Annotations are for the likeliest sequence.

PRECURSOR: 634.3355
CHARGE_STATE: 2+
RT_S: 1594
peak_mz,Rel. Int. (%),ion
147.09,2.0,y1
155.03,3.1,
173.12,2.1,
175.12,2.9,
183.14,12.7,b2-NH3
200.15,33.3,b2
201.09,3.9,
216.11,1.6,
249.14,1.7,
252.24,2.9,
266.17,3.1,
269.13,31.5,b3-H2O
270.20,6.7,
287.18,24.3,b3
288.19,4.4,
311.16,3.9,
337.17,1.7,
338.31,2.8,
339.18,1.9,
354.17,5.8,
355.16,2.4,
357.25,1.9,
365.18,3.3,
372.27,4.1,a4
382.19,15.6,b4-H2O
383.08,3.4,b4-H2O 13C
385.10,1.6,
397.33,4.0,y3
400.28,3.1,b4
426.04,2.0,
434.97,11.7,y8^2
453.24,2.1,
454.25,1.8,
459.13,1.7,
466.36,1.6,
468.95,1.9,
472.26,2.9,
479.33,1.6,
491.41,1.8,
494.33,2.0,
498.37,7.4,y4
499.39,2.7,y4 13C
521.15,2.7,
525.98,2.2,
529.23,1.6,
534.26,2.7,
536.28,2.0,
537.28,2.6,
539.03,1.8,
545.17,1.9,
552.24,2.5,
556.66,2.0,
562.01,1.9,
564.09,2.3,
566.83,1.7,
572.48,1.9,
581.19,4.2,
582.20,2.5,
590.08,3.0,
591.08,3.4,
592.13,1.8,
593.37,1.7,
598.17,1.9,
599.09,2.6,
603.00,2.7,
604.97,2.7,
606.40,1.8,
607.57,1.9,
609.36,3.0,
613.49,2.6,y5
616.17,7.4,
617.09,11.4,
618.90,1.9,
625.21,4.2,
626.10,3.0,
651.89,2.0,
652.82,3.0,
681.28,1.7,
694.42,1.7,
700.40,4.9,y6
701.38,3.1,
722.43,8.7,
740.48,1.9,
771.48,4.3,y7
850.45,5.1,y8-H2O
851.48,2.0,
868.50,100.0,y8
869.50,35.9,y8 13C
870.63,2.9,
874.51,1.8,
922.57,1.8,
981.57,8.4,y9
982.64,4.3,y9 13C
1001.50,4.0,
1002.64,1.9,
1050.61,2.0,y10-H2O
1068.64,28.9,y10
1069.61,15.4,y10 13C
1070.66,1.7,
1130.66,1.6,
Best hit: AQSLPASDTHLK - secure, 99%
Modified residues: none; Formula: C54H90N16O19; Theoretical neutral mass: 1266.6568 Da; Intensity explained: 64%; Bonds covered: 9 of 11; Peptide ends: one end was not made by the enzyme

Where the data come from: Conditions of this sample: material: plasma extracellular vesicles. Protease used: trypsin. Fragmentation by HCD; spectra measured on Orbitrap Fusion Lumos. The fragment scans are low resolution (about ±0.5 m/z).